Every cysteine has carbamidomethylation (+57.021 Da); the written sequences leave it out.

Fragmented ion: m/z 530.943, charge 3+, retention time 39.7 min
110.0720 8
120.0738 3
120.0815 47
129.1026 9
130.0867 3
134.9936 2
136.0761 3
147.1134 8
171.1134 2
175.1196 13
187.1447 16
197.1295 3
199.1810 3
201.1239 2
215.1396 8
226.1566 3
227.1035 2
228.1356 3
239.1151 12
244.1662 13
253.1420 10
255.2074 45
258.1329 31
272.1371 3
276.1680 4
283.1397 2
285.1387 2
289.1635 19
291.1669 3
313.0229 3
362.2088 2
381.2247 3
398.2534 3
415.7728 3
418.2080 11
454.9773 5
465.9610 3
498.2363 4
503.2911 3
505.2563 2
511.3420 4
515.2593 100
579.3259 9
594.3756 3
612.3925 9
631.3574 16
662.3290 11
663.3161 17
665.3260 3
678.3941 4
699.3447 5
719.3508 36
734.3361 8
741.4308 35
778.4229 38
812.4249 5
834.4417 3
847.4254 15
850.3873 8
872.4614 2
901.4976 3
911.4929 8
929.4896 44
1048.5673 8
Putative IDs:
- LRQLTEMGFPENR 0.99
Modified residues: none
Calculated mass: 1589.7984 Da
Matched intensity: 60%
Bond coverage: 10 of 12
Protein match: Ubiquitin-associated domain-containing protein 1 (UBAC1, Q9BSL1)
Protein positions: 197-209
Stretches of unproven order: L1-Q3
Assignments: 515.2593 y4+; 120.0815 imm(F); 929.4896 b8+; 719.3508 y6+; 741.4308 b6+; 258.1329 y4++; 289.1635 y2+; 187.1447 LT-CO internal; 175.1196 y1+; 418.2080 y3+; 662.3290 y5+; 612.3925 b5+; 215.1396 LT internal; 850.3873 y7+; 911.4929 b8-H2O+; 498.2363 y4-NH3+; 511.3420 b4+; 901.4976 a8+; 398.2534 b3+; 594.3756 b5-H2O+; 197.1295 LT-H2O internal; 272.1371 y2-NH3+; 381.2247 b3-NH3+; 227.1035 PE internal; 872.4614 b7+; 362.2088 b6-H2O++

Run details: The sample was obtained from Homo sapiens. The fragmentation method was HCD.